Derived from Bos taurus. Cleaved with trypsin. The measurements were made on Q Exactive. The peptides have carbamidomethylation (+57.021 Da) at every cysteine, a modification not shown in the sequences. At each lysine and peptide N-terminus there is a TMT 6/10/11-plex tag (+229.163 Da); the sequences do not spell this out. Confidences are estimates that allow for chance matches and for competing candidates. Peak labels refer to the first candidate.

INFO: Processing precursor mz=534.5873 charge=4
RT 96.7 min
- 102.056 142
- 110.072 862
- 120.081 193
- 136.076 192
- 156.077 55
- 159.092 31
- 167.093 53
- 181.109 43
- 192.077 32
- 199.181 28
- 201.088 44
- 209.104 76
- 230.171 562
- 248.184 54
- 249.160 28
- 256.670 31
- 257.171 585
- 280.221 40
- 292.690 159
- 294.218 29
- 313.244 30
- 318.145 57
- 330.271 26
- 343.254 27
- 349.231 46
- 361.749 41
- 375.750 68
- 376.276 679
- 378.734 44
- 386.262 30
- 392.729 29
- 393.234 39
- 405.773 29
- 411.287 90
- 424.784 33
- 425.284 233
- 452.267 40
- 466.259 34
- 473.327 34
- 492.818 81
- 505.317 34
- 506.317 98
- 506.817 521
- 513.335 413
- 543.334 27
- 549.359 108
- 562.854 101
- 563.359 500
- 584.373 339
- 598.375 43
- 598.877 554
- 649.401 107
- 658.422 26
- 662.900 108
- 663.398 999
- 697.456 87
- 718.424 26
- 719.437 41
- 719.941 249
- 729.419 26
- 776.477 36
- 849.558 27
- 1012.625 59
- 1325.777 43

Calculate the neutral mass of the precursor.
With 1.00728 as the proton mass, (m/z − 1.00728) × 4 = 2134.320 Da.

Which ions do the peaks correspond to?
663.398: b7++ | 110.072: immonium H | 376.276: y1 | 257.171: y2++ | 230.171: intact tag | 598.877: b6++ | 506.817: b4++ | 563.359: b5++ | 513.335: y2 | 584.373: y3 | 719.941: b8++ | 425.284: b3++ | 136.076: immonium Y | 292.690: y3++ | 102.056: immonium E | 697.456: y4 | 209.104: internal AH | 375.750: b2++ | 1012.625: b4 | 349.231: y4++ | 201.088: internal AE | 181.109: internal AH-CO | 1325.777: b7 | 776.477: b9++ | 405.773: y5++ | 294.218: b1++ | 849.558: b3

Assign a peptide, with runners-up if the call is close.
KYVYIAELLAHK
Conf.: secure

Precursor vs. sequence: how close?
theoretical_mz=534.5853; error=+3.7 ppm.

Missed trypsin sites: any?
Yes, 1: after K1.

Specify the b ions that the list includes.
b1, b2, b3, b4, b5, b6, b7, b8 and b9.

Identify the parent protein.
Paraoxonase (PON1, Q2KIW1), residues 233 to 244.